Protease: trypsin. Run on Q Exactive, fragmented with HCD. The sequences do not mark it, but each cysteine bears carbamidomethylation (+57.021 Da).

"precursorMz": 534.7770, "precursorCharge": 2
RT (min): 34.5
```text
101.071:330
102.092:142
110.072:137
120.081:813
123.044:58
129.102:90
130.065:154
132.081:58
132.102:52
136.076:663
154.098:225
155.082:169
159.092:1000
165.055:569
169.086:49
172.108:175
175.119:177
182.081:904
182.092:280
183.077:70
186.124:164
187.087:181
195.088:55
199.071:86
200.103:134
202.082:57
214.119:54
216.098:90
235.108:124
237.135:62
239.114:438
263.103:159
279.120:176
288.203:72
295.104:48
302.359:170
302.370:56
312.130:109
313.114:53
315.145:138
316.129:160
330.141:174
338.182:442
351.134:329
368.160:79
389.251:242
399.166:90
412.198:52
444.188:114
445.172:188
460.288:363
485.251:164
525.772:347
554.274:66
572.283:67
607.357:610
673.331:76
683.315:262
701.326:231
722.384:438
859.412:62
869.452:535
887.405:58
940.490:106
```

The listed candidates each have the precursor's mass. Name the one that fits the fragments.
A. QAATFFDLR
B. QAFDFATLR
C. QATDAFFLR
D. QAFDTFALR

B, which is QAFDFATLR. Count of matched b and y ions: 5 for A, 9 for B, 5 for C and 7 for D.

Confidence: 99%
Ions assigned: 101.071 a1, 120.081 imm(F), 172.108 a2, 175.119 y1, 182.092 b2-18, 183.077 b2-17, 200.103 b2, 288.203 y2, 330.141 b3-17, 389.251 y3, 444.188 b4-18, 445.172 b4-17, 460.288 y4, 525.772 precursor-18^2, 607.357 y5, 722.384 y6, 869.452 y7, 940.490 y8